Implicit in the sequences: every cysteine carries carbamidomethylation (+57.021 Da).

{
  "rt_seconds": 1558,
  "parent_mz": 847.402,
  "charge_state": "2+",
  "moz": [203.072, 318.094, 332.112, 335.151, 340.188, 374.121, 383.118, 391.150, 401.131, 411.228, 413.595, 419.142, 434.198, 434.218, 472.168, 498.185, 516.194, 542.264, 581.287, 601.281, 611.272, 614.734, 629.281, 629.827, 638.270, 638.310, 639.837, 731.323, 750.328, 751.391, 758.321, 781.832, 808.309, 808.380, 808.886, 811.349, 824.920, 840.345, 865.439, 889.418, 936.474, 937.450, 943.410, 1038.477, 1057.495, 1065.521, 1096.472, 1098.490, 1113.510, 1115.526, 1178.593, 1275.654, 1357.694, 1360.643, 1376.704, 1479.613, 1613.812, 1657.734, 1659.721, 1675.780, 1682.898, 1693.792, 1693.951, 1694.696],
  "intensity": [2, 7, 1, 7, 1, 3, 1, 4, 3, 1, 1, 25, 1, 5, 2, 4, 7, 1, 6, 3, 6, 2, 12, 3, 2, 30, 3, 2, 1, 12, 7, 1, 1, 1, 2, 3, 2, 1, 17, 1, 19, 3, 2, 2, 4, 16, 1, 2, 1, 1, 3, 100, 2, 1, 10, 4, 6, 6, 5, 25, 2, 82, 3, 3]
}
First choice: SDDTPIEANLGFVCR, 99%
Mods: only the fixed ones
Calculated monoisotopic mass: 1692.7777 Da
Explained intensity: 79%
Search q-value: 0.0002
Precursor neutral mass: 1692.789 Da
Identified fragments: y2 at 335.151; y3 at 434.218; y4 at 581.287; y5 at 638.310; y6 at 751.391; y7 at 865.439; y8 at 936.474; y9 at 1065.521; y10 at 1178.593; y11 at 1275.654; y12 at 1376.704; b3 at 318.094; b4 at 419.142; b5 at 516.194; b6 at 629.281; b7 at 758.321; b9 at 943.410; b11 at 1113.510; b4-H2O at 401.131; b5-H2O at 498.185; b6-H2O at 611.272; b8-H2O at 811.349; b10-H2O at 1038.477; b11-NH3 at 1096.472; a4 at 391.150; a6 at 601.281; p at 1693.792; DDT internal at 332.112; PIE internal at 340.188

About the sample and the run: Digestion was done with trypsin. Run on timsTOF Pro.